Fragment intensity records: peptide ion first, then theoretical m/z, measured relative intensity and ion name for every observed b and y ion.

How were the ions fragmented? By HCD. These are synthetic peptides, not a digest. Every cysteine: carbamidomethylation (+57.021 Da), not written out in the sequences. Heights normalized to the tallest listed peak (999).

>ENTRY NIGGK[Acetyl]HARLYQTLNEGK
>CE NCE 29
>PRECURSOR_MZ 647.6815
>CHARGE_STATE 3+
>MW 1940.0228
147.1128 ... 50 y1
204.1343 ... 70 y2
228.1343 ... 100 b2
285.1557 ... 30 b3
333.1768 ... 10 y3
447.2198 ... 30 y4
560.3038 ... 30 y5
646.8515 ... 50 y11^2+
661.3515 ... 30 y6
691.3704 ... 40 b12^2+
715.3810 ... 110 y12^2+
789.4101 ... 10 y7
804.9339 ... 10 b14^2+
828.9445 ... 80 y14^2+
857.4552 ... 999 y15^2+
869.4552 ... 30 b15^2+
952.4734 ... 10 y8

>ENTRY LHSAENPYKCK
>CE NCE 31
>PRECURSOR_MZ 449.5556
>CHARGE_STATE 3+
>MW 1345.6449
147.1128 ... 80 y1
251.1503 ... 999 b2
269.6346 ... 30 b5^2+
307.1435 ... 579 y2
338.1823 ... 130 b3
348.1809 ... 619 y5^2+
405.2024 ... 100 y6^2+
409.2194 ... 70 b4
435.2384 ... 380 y3
469.7237 ... 80 y7^2+
505.2422 ... 100 y8^2+
538.2620 ... 210 b5
548.7582 ... 420 y9^2+
598.3018 ... 380 y4
600.7770 ... 10 b10^2+
617.2877 ... 170 y10^2+
652.3049 ... 290 b6
695.3545 ... 679 y5
809.3975 ... 140 y6
938.4400 ... 90 y7
1009.4772 ... 10 y8
1096.5092 ... 30 y9

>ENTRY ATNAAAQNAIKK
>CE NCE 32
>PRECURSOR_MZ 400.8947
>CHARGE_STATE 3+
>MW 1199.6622
147.1128 ... 380 y1
173.0921 ... 410 b2
275.2078 ... 699 y2
287.1350 ... 300 b3
287.1896 ... 30 y5^2+
351.2189 ... 70 y6^2+
358.1721 ... 110 b4
386.7374 ... 460 y7^2+
388.2918 ... 310 y3
422.2560 ... 300 y8^2+
429.2092 ... 70 b5
457.7745 ... 220 y9^2+
459.3289 ... 310 y4
500.2463 ... 30 b6
514.7960 ... 70 y10^2+
565.3198 ... 50 y11^2+
573.3719 ... 649 y5
701.4304 ... 490 y6
772.4676 ... 999 y7
843.5047 ... 719 y8
914.5418 ... 200 y9

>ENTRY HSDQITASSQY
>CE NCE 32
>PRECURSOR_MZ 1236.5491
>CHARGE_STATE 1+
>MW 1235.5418
225.0982 ... 240 b2
340.1252 ... 270 b3
468.1837 ... 919 b4
581.2678 ... 999 b5
682.3155 ... 330 b6
753.3526 ... 569 b7
840.3846 ... 290 b8
927.4166 ... 150 b9
1055.4752 ... 210 b10

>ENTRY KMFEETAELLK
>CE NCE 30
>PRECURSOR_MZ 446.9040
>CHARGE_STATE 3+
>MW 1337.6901
147.1128 ... 771 y1
187.1441 ... 43 y3^2+
260.1427 ... 76 b2
260.1969 ... 597 y2
287.1840 ... 33 y5^2+
373.2809 ... 521 y3
407.2112 ... 337 b3
419.1942 ... 315 b7^2+
502.3235 ... 869 y4
536.2537 ... 456 b4
573.3607 ... 999 y5
665.2963 ... 369 b5
674.4083 ... 532 y6
766.3440 ... 130 b6
803.4509 ... 76 y7

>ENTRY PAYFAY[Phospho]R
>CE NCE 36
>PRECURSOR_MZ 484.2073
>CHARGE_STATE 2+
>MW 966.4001
169.0972 ... 809 b2
175.1190 ... 360 y1
332.1605 ... 90 b3
418.1486 ... 90 y2
489.1857 ... 390 y3
636.2542 ... 789 y4
799.3174 ... 999 y5
870.3546 ... 839 y6